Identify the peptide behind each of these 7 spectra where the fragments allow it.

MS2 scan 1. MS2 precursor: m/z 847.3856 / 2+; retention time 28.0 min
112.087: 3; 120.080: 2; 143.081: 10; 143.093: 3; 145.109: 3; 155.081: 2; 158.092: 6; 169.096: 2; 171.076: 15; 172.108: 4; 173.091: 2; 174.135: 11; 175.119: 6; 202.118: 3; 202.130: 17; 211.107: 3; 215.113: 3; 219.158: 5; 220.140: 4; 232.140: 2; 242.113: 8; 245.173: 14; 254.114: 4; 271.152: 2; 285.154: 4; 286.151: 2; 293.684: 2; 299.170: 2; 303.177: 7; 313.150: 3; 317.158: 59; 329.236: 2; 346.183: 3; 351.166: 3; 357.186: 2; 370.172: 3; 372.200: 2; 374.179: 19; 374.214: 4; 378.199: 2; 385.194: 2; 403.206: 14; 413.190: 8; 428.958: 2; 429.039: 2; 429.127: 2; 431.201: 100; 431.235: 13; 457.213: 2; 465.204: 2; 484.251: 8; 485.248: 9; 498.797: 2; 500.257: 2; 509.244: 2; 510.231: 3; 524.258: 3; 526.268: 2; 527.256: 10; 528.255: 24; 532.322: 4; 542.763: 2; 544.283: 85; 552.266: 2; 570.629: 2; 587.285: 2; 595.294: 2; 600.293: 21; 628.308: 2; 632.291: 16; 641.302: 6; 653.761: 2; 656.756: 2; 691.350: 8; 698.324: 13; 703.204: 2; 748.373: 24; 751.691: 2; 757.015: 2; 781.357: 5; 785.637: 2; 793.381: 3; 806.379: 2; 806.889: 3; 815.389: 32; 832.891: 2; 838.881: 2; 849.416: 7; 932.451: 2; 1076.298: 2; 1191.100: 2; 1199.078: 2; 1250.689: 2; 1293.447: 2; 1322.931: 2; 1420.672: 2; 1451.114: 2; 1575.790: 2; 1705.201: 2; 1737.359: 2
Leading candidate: [iTRAQ4plex]-GDGGPP[Oxidation]GM[Oxidation]TGFP[Oxidation]GAAGR (confidence 0.75)
Fragment ions:
mz,ion
112.09,imm R-NH3
120.08,imm F
143.08,internal-AA
145.11,tag ion
155.08,internal-GP
158.09,y(1)-NH3
171.08,internal-P[Oxidation]G
174.14,a(1)
175.12,y(1)
202.13,b(1)
211.11,internal-PP[Oxidation]
215.11,y(2)-NH3
232.14,y(2)
242.11,internal-P[Oxidation]GA
286.15,y(3)-NH3
303.18,y(3)
313.15,internal-P[Oxidation]GAA
317.16,b(2)
346.18,a(3)
357.19,y(4)-NH3
370.17,internal-P[Oxidation]GAAG
374.18,b(3)
374.21,y(4)
403.21,a(4)
413.19,b(4)-H2O
431.20,b(4)
431.24,y(5)
500.26,a(5)
527.26,y(6)-NH3
528.26,b(5)
544.28,y(6)
600.29,y(13)-CH4SO^2
632.29,y(13)^2
641.30,b(6)
691.35,y(7)
698.32,b(7)
748.37,y(8)
781.36,b(8)-CH4SO
815.39,p-CH4SO^2
838.88,p-NH3^2
849.42,y(9)
932.45,y(10)-CH4SO

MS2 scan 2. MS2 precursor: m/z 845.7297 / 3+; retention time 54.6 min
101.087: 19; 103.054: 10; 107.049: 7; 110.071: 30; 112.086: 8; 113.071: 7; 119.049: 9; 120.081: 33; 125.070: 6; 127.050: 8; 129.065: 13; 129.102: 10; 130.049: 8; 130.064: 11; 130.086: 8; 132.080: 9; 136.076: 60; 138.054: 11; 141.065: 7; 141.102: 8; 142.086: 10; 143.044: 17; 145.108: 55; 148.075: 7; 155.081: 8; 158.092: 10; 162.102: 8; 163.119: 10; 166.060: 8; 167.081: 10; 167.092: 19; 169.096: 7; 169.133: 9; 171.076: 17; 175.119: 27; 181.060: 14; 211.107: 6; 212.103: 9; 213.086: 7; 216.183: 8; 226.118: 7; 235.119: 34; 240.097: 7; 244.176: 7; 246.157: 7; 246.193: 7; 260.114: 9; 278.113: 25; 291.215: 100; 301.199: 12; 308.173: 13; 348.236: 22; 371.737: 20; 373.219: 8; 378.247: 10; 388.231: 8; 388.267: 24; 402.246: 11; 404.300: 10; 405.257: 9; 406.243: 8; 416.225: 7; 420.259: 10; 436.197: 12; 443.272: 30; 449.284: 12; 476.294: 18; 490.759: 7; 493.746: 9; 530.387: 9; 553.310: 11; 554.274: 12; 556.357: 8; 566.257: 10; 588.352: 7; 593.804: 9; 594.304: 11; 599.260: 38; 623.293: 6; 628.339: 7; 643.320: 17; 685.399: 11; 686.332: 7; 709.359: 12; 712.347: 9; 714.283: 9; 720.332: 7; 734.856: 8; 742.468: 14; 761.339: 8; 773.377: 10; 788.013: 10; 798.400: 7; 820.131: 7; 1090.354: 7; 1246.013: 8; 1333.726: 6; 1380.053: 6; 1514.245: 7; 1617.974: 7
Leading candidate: [iTRAQ4plex]-YYTSASGDEMVSLK[iTRAQ4plex]DYC[Carbamidomethyl]TR selected as M+1 (confidence 0.90)
Formula: C103[13C]6H168N26[15N]2O37S2
Intensity explained: 22%
Backbone bonds with an ion: 8 of 18
Protein match: Heat shock protein HSP 90-alpha (HSP90AA1, P07900)
Fragment ions:
mz,ion
112.09,imm R-NH3
136.08,imm Y
145.11,tag ion
158.09,y(1)-NH3
175.12,y(1)
308.17,b(1)
436.20,y(3)
493.75,y(6)^2
554.27,b(3)-H2O
593.80,y(8)^2
594.30,y(8)^2+i
599.26,y(4)
712.35,b(5)-H2O
714.28,y(5)
773.38,y(11)^2

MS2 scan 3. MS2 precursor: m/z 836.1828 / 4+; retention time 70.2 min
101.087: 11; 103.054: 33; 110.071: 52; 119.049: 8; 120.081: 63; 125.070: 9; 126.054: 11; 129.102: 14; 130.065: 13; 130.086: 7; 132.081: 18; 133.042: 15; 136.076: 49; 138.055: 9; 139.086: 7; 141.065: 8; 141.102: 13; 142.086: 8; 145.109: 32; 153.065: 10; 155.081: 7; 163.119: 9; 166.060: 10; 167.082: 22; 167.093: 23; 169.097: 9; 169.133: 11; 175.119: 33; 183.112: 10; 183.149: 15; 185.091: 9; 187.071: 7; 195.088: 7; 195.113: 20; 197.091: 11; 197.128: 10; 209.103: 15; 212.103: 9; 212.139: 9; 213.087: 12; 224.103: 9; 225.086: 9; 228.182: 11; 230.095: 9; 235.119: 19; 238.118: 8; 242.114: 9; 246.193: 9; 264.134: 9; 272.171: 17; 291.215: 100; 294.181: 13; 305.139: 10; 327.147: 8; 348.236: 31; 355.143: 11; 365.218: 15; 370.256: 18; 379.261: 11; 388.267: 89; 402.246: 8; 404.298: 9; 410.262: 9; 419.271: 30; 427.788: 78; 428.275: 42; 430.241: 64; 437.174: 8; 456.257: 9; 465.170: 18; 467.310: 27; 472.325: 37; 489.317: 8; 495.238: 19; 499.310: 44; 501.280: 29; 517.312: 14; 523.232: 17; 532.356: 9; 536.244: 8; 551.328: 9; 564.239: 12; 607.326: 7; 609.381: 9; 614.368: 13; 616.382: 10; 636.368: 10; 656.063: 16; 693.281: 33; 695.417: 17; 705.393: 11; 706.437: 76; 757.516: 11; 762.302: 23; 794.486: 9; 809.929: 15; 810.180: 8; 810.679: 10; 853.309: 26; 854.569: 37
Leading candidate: [iTRAQ4plex]-C[Carbamidomethyl]C[Carbamidomethyl]VEC[Carbamidomethyl]PPC[Carbamidomethyl]PAPPVAGPSVFLFPPK[iTRAQ4plex]PK[iTRAQ4plex] selected as M+1 (confidence 0.90)
Formula: C144[13C]9H238N35[15N]3O37S4
Intensity explained: 37%
Backbone bonds with an ion: 10 of 25
Protein match: Immunoglobulin heavy constant gamma 2 (IGHG2, P01859)
Fragment ions:
mz,ion
120.08,imm F
133.04,imm C(cam)
145.11,tag ion
224.10,internal-GPS-H2O
242.11,internal-GPS
291.22,y(1)
294.18,internal-PPV
305.14,b(1)
355.14,internal-C[Carbamidomethyl]PP
365.22,internal-APPV
370.26,y(2)-H2O
379.26,y(4)^2
388.27,y(2)
419.27,y(5)-NH3^2
427.79,y(5)^2
437.17,a(2)
465.17,b(2)
467.31,internal-PPK[iTRAQ4plex]
523.23,internal-PPC[Carbamidomethyl]PA
536.24,a(3)
564.24,b(3)
656.06,y(16)^3
693.28,b(4)
757.52,y(4)
853.31,b(5)
854.57,y(5)

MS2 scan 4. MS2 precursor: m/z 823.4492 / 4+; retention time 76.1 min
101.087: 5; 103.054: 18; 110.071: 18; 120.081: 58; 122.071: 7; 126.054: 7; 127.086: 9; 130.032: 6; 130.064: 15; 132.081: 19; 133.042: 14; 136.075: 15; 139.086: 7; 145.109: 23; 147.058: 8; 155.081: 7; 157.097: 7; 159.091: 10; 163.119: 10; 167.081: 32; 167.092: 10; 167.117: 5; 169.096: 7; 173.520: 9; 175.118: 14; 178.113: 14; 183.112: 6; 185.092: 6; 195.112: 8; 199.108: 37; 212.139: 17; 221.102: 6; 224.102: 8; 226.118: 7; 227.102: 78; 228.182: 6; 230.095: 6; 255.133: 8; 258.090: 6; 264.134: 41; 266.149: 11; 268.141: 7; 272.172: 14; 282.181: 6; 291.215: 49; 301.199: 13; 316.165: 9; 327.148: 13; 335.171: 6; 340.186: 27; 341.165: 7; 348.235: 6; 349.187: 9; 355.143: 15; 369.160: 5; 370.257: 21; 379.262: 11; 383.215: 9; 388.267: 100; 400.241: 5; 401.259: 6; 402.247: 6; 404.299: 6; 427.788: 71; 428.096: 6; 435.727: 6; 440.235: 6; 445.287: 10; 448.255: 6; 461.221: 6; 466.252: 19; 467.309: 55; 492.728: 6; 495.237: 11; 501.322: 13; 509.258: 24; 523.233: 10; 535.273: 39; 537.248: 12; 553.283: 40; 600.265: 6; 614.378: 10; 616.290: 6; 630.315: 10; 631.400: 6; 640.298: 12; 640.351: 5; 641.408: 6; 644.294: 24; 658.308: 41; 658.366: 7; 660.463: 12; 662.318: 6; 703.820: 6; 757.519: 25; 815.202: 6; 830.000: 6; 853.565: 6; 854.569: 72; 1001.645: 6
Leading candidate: [iTRAQ4plex]-THTC[Propionamide]PPC[Carbamidomethyl]PAPELLGGPSVFLFPPK[iTRAQ4plex]PK[iTRAQ4plex] (confidence 0.40)
Fragment ions:
mz,ion
110.07,imm H
120.08,imm F
133.04,imm C(cam)
145.11,tag ion
266.15,internal-PAP
291.22,y(1)
340.19,internal-PEL
355.14,internal-PPC[Carbamidomethyl]
369.16,internal-C[Propionamide]PP
370.26,y(2)-H2O
379.26,y(4)^2
383.22,b(2)
388.27,y(2)
427.79,y(5)^2
466.25,b(3)-H2O
467.31,internal-PPK[iTRAQ4plex]
501.32,y(6)^2
523.23,internal-PPC[Carbamidomethyl]PA
614.38,internal-FPPK[iTRAQ4plex]
630.32,a(4)
631.40,y(8)^2
640.30,b(4)-H2O
658.31,b(4)
660.46,y(3)
703.82,b(11)^2
757.52,y(4)
830.00,y(13)^2
854.57,y(5)
1001.65,y(6)

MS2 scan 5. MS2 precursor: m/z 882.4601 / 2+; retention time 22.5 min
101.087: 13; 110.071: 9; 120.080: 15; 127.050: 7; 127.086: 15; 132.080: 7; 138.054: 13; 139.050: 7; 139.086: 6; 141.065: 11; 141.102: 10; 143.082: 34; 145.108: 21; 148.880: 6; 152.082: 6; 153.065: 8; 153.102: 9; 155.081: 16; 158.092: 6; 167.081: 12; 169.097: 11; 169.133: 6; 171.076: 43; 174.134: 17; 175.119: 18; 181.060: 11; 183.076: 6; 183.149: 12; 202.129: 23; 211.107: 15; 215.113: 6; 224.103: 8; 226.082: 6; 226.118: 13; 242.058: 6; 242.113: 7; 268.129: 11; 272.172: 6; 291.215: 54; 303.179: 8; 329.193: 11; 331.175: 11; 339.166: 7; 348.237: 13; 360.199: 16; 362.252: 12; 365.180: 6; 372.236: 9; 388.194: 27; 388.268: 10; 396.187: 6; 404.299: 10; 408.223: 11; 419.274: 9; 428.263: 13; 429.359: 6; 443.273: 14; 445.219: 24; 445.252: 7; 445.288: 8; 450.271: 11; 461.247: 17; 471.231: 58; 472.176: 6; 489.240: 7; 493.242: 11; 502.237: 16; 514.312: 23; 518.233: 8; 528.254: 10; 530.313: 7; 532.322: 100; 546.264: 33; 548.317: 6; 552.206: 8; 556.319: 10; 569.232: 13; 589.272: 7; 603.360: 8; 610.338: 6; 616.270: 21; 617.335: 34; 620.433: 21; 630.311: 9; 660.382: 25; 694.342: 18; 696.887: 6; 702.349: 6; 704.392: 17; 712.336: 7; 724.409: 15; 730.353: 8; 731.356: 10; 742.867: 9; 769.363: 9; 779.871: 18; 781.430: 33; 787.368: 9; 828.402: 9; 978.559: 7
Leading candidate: [iTRAQ4plex]-GE[Carbamidomethyl]TGPSGPVGPAGAVGPR (confidence 0.75)
Fragment ions:
mz,ion
145.11,tag ion
158.09,y(1)-NH3
174.13,a(1)
175.12,y(1)
202.13,b(1)
224.10,internal-GPS-H2O
226.12,internal-GPA
242.11,internal-GPS
272.17,y(2)
329.19,y(3)
339.17,internal-PSGP
360.20,a(2)
388.19,b(2)
428.26,y(4)
461.25,a(3)
471.23,b(3)-H2O
489.24,b(3)
528.25,b(4)-H2O
546.26,b(4)
556.32,y(6)
610.34,y(7)-NH3
702.35,a(6)
712.34,b(6)-H2O
724.41,y(8)
730.35,b(6)
769.36,b(7)-H2O
781.43,y(9)
787.37,b(7)

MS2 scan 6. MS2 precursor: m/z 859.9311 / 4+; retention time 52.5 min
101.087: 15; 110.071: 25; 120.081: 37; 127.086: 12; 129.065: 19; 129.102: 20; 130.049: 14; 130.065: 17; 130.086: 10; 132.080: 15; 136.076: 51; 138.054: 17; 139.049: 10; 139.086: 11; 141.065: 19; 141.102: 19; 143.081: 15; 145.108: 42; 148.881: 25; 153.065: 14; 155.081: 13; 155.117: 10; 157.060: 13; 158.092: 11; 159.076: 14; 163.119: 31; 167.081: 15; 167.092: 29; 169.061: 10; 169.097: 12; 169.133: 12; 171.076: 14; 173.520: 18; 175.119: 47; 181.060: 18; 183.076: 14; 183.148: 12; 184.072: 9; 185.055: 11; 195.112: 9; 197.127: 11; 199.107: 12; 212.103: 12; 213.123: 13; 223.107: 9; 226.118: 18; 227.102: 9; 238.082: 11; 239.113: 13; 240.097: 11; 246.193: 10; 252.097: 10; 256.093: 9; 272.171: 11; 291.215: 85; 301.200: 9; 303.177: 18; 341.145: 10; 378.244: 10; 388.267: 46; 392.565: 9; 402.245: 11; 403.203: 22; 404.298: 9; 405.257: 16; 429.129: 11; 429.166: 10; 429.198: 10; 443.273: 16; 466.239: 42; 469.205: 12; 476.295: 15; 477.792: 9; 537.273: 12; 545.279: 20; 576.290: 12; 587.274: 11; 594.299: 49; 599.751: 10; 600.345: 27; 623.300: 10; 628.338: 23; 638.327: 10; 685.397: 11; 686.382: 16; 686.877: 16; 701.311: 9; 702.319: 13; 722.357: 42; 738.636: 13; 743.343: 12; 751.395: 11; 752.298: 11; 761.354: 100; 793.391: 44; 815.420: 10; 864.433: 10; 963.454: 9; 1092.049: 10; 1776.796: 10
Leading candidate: [iTRAQ4plex]-QSGQTDPLQK[iTRAQ4plex]EELQSGVDAANSAAQQYQR selected as M+1 (confidence 0.85)
Formula: C137[13C]6H231N43[15N]2O53
Intensity explained: 29%
Backbone bonds with an ion: 11 of 28
Protein match: Ras GTPase-activating-like protein IQGAP1 (IQGAP1, P46940)
Fragment ions:
mz,ion
136.08,imm Y
145.11,tag ion
158.09,y(1)-NH3
175.12,y(1)
303.18,y(2)
466.24,y(3)
545.28,b(4)
576.29,y(4)-H2O
594.30,y(4)
686.38,b(10)^2
722.36,y(5)
743.34,b(6)-H2O
761.35,b(6)
793.39,y(6)
815.42,b(12)^2
864.43,y(7)

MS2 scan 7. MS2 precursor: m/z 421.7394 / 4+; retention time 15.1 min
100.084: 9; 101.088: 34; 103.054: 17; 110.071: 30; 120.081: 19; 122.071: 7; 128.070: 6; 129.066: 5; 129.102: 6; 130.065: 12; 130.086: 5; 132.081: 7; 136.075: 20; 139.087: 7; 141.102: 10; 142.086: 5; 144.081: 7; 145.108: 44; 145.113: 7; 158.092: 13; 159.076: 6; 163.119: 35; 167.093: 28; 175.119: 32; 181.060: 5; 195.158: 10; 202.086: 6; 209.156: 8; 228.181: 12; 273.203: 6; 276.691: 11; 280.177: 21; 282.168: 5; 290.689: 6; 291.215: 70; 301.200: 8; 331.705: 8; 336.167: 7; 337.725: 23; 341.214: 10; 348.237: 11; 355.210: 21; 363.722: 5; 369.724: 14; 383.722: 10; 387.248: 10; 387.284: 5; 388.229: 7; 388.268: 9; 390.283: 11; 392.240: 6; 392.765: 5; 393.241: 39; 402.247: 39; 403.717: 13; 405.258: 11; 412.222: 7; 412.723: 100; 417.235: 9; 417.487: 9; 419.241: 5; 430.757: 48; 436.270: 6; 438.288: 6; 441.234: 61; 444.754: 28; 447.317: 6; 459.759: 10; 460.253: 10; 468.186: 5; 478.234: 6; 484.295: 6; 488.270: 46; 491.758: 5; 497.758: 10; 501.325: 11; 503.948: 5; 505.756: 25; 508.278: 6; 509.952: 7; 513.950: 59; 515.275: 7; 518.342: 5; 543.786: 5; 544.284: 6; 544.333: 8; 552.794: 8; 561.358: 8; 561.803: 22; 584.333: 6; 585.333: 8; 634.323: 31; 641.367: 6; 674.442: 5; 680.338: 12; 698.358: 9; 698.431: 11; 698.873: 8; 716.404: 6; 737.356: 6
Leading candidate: [iTRAQ4plex]-K[iTRAQ4plex]YEDE[Carbamidomethyl]INK[iTRAQ4plex]R (confidence 0.50); else [iTRAQ4plex]-K[iTRAQ4plex]YED[Carbamidomethyl]EINK[iTRAQ4plex]R (confidence 0.15); else [iTRAQ4plex]-K[iTRAQ4plex]YE[Carbamidomethyl]DEINK[iTRAQ4plex]R (confidence 0.10)
The site of the modification is ambiguous.
Fragment ions, assuming the first:
mz,ion
136.08,imm Y
145.11,tag ion
158.09,y(1)-NH3
175.12,y(1)
209.16,b(1)^2
290.69,b(2)^2
337.73,y(4)^2
355.21,b(3)^2
403.72,b(4)-H2O^2
412.72,b(4)^2
417.24,p-H2O^4
417.49,p-NH3^4
430.76,y(5)^2
447.32,y(2)
488.27,y(6)^2
503.95,b(8)^3
505.76,b(5)^2
543.79,y(7)-H2O^2
544.28,y(7)-NH3^2
544.33,y(3)-NH3
552.79,y(7)^2
561.36,y(3)
634.32,y(8)^2
674.44,y(4)

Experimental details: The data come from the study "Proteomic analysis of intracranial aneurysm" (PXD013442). Sampled organism(s): Homo sapiens. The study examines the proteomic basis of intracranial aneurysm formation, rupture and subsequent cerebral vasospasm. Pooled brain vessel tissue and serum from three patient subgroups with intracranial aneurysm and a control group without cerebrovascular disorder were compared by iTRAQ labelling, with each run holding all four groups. Sample conditions: material: brain vessel tissue; groups in itraq mix: control and three intracranial aneurysm subgroups (pooled). The enzyme used for digestion was trypsin. Acquisition details: instrument LTQ Orbitrap, fragmentation HCD.